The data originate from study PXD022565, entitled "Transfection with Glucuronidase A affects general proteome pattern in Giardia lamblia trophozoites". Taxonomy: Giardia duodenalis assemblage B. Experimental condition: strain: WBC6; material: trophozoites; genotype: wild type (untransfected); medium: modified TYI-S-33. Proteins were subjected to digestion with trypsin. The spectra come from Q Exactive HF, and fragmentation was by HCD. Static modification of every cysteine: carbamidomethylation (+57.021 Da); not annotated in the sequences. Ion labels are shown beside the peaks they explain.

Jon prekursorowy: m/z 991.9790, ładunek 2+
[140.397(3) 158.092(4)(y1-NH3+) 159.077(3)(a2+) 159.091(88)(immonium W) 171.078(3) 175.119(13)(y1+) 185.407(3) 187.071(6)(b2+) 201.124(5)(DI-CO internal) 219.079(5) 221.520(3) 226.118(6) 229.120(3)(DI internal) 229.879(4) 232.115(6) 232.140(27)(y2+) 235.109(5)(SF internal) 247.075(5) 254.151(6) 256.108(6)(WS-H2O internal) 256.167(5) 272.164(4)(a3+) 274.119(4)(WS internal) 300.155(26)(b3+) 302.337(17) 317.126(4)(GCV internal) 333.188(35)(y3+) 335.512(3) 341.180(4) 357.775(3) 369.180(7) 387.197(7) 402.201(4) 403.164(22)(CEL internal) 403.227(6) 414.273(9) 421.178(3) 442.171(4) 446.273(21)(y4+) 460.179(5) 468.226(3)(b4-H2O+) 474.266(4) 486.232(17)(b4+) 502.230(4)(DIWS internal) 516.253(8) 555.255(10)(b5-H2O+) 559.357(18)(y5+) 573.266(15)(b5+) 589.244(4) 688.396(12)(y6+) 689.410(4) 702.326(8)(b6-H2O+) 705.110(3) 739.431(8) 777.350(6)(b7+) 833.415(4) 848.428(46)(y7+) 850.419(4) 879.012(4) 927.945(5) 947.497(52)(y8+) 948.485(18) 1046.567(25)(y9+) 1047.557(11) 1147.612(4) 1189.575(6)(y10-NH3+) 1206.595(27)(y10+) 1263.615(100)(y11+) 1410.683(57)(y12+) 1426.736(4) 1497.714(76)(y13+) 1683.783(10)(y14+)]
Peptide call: ADIWSFGCVVCELLTGR
Chance of being right: 99%
Other candidates: none
Monoisotopic mass: 1981.9390 Da
Mass error: +2.2 ppm
Explained intensity: 79%
Protein match: Kinase/ CMGC DYRK (QR46_1381, A0A132NX57)
Residues: 1101-1117
Species: Giardia duodenalis
Neutral mass: 1981.943 Da
Order not fixed by the main ion series: A1-D2